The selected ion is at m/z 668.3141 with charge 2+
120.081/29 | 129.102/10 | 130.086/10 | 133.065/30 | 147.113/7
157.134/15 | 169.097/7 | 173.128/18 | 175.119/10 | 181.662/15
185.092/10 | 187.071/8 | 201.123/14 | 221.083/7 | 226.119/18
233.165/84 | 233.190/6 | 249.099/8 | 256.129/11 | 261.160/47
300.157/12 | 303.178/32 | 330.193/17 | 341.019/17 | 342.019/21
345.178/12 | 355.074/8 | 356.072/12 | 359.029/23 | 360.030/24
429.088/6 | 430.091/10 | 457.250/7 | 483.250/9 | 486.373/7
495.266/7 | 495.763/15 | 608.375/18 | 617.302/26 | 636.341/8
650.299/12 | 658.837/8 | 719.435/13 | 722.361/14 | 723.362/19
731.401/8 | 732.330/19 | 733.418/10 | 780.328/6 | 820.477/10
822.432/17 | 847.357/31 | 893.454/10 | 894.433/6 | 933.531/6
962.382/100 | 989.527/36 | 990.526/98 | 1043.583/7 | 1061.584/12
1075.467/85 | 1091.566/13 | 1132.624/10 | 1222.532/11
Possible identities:
  LFIDDDGQEQR - confident
Formula: C56H86N16O22
Monoisotopic mass: 1334.6103 Da
Mass error: +2.5 ppm
Cleavages seen: 8 of 10
Source protein: Probable multifunctional mycocerosic acid synthase membrane-associated Mas (mas, I6Y231)
Labelled peaks:
120.081/29 = imm F | 129.102/10 = unassigned | 130.086/10 = unassigned | 133.065/30 = unassigned | 147.113/7 = unassigned
157.134/15 = unassigned | 169.097/7 = unassigned | 173.128/18 = unassigned | 175.119/10 = y1 | 181.662/15 = unassigned
185.092/10 = unassigned | 187.071/8 = unassigned | 201.123/14 = unassigned | 221.083/7 = unassigned | 226.119/18 = unassigned
233.165/84 = a2 | 233.190/6 = unassigned | 249.099/8 = unassigned | 256.129/11 = unassigned | 261.160/47 = b2
300.157/12 = unassigned | 303.178/32 = y2 | 330.193/17 = unassigned | 341.019/17 = unassigned | 342.019/21 = unassigned
345.178/12 = unassigned | 355.074/8 = unassigned | 356.072/12 = unassigned | 359.029/23 = unassigned | 360.030/24 = unassigned
429.088/6 = unassigned | 430.091/10 = unassigned | 457.250/7 = unassigned | 483.250/9 = unassigned | 486.373/7 = unassigned
495.266/7 = unassigned | 495.763/15 = unassigned | 608.375/18 = unassigned | 617.302/26 = y5 | 636.341/8 = unassigned
650.299/12 = unassigned | 658.837/8 = unassigned | 719.435/13 = unassigned | 722.361/14 = unassigned | 723.362/19 = unassigned
731.401/8 = unassigned | 732.330/19 = y6 | 733.418/10 = unassigned | 780.328/6 = unassigned | 820.477/10 = unassigned
822.432/17 = unassigned | 847.357/31 = y7 | 893.454/10 = unassigned | 894.433/6 = unassigned | 933.531/6 = unassigned
962.382/100 = y8 | 989.527/36 = unassigned | 990.526/98 = unassigned | 1043.583/7 = unassigned | 1061.584/12 = unassigned
1075.467/85 = y9 | 1091.566/13 = unassigned | 1132.624/10 = unassigned | 1222.532/11 = y10

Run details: Derived from Mycobacterium tuberculosis H37Rv. Cultures induced with anhydrotetracycline 36 h, labelled with azidohomoalanine 12 h; newly synthesized proteins captured on alkyne click-chemistry resin, on-column trypsin digestion; label-free LC-MS/MS on Orbitrap Eclipse. enzyme=trypsin. The instrument used was Orbitrap Eclipse.